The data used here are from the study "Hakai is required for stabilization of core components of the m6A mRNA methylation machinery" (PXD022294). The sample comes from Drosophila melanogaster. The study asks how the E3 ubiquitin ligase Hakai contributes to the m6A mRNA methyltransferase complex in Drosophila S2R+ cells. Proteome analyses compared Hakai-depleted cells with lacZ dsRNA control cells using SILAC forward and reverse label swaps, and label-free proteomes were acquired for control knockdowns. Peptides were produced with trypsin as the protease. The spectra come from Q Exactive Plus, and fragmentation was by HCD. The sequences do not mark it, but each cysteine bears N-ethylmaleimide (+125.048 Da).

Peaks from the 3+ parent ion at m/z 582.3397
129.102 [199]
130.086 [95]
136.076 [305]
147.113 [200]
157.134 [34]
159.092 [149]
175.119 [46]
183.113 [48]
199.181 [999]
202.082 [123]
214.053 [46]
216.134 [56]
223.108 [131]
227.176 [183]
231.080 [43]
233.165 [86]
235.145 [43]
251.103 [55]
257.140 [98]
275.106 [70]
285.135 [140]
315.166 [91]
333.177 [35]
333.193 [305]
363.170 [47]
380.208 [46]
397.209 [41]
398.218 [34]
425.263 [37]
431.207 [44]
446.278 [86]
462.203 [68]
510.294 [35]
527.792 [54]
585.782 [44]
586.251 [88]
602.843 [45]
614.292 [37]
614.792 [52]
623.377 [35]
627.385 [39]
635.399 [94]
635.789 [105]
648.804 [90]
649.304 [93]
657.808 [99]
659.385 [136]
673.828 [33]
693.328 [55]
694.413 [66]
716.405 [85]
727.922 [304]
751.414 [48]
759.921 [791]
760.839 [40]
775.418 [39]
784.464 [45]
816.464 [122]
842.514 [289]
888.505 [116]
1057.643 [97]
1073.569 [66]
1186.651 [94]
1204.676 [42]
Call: LISNLM[Oxidation]SKPSLVIWK
Match confidence: very strong, 99%
Elemental formula: C81H137N19O21S
Theoretical neutral mass: 1743.9957 Da
Precursor error: +0.9 ppm
Intensity explained: 63%
Backbone bonds with an ion: 10 of 14
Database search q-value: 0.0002
Observed mass: 1743.997 Da
Residues the ladder does not order: S7-K8, P9-V12
Fragment ions: a2 199.181 | y13++ 759.921 | y2 333.193 | y13-CH4SO++ 727.922 | y7 842.514 | y1 147.113 | y1-H2O 129.102 | b2 227.176 | W immonium 159.092 | y11++ 659.385 | internal SN 202.082 | y14++ 816.464 | y9 1057.643 | y1-NH3 130.086 | internal ISN 315.166 | y3 446.278 | y12++ 716.405 | internal SNLM[Oxidation] 462.203 | internal SK 216.134 | y13-NH3++ 751.414 | internal M[Oxidation]SK 363.170 | y10++ 602.843 | y14-CH4SO++ 784.464 | y10 1204.676 | y11-CH4SO++ 627.385